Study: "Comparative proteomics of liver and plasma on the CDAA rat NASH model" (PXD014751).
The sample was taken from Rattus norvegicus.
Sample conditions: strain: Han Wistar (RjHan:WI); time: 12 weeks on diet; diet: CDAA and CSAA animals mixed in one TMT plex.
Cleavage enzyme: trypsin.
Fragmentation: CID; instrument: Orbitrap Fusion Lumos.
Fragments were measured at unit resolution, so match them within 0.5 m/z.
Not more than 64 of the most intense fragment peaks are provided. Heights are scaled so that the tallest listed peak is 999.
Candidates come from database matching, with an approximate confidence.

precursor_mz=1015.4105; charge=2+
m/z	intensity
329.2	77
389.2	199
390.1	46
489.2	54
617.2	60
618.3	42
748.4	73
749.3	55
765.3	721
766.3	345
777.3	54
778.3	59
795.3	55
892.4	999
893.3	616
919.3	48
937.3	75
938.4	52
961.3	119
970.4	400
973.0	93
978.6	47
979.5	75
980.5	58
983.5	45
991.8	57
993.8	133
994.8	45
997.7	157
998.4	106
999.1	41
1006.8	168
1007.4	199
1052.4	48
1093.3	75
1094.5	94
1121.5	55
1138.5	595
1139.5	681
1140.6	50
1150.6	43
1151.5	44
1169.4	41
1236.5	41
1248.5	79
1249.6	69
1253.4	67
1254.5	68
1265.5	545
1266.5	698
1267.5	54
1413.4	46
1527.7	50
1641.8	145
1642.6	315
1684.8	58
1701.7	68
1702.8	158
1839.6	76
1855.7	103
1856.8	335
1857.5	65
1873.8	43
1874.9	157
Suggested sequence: [+229.1629]-VC[+57.0215]QC[+57.0215]DSNGDC[+57.0215]TDVDR [high]
PTMs: a TMT 6/10/11-plex tag on the N-terminus, carbamidomethylation on C2, carbamidomethylation on C4 and carbamidomethylation on C10
Molecular formula: C73[13C]4H125N24[15N]O33S3
Precursor mass error: -3.6 ppm
Backbone bonds with an ion: 11 of 14
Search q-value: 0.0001
Precursor neutral mass: 2028.806 Da
Fragment matches:
329.2	b1
389.2	y3
390.1	y3 M+1
489.2	b2
617.2	b3
748.4	y6-NH3
765.3	y6
766.3	y6 M+1
777.3	b4
892.4	b5
893.3	b5 M+1
919.3	y8-H2O
937.3	y8
938.4	y8 M+1
961.3	b6-H2O
979.5	b6
980.5	b6 M+1
1121.5	y10-NH3
1138.5	y10
1150.6	b8
1236.5	y11-NH3
1248.5	b9-NH3
1249.6	b9-NH3 M+1
1253.4	y11
1265.5	b9
1413.4	y12
1641.8	b12
1701.7	y14
1855.7	b14